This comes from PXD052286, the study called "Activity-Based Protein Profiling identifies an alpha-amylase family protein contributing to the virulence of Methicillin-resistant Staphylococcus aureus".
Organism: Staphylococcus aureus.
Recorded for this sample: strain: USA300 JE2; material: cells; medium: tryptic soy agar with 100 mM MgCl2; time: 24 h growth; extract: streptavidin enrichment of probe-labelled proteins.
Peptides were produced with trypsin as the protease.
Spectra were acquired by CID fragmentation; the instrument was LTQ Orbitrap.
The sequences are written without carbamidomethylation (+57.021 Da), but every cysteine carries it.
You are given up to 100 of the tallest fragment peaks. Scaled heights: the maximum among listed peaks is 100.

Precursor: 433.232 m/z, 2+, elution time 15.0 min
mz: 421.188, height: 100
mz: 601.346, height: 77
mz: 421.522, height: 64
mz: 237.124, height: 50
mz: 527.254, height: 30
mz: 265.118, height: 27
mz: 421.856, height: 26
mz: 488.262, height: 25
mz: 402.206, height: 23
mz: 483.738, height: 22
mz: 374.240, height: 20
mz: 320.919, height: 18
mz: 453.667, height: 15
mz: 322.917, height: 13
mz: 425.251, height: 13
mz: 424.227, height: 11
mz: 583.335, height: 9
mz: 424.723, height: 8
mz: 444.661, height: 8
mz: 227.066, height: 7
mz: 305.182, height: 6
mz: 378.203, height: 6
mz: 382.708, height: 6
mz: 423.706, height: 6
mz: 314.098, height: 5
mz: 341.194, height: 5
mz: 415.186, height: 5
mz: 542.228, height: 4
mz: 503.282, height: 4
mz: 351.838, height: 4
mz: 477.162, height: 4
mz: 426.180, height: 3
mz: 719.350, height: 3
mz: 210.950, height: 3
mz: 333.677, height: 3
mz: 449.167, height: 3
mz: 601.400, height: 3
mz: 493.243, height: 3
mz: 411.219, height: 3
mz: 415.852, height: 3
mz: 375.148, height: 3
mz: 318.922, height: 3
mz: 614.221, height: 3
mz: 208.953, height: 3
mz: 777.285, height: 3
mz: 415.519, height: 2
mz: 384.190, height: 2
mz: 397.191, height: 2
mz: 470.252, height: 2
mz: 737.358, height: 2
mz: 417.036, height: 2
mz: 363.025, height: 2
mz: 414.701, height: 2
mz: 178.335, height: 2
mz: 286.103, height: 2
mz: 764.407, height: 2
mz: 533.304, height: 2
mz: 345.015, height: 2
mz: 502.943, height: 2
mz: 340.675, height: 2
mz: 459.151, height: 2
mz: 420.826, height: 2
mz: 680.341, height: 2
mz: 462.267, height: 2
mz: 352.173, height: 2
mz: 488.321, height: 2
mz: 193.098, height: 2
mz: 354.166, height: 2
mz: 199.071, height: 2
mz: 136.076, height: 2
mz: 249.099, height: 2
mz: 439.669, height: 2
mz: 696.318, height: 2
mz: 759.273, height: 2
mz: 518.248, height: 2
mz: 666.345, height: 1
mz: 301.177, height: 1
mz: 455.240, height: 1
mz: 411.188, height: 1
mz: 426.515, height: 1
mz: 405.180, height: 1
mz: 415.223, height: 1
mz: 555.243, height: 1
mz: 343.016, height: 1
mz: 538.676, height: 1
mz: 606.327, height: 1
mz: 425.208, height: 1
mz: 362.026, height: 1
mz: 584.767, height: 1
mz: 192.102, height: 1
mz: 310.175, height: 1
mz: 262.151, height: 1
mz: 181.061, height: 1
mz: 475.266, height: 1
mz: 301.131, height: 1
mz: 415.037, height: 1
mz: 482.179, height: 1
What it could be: {"TYIFGHK": "95%"}
PTMs: none | Protein: Probable manganese-dependent inorganic pyrophosphatase (ppaC, P65752) | Taxon: Staphylococcus aureus | Neutral mass: 864.449 Da | Residues whose order the peaks leave open: G5-H6
Ion assignments: y5 = 601.346, a2 = 237.124, b2 = 265.118, y4 = 488.262, prec-H2O(2+) = 424.227, prec-NH3(2+) = 424.723, b3 = 378.203, y6(2+) = 382.708, y3 = 341.194, b6 = 719.350, y4-H2O = 470.252, y6 = 764.407, immonium Y = 136.076, y5(2+) = 301.177, int. IFGH = 455.240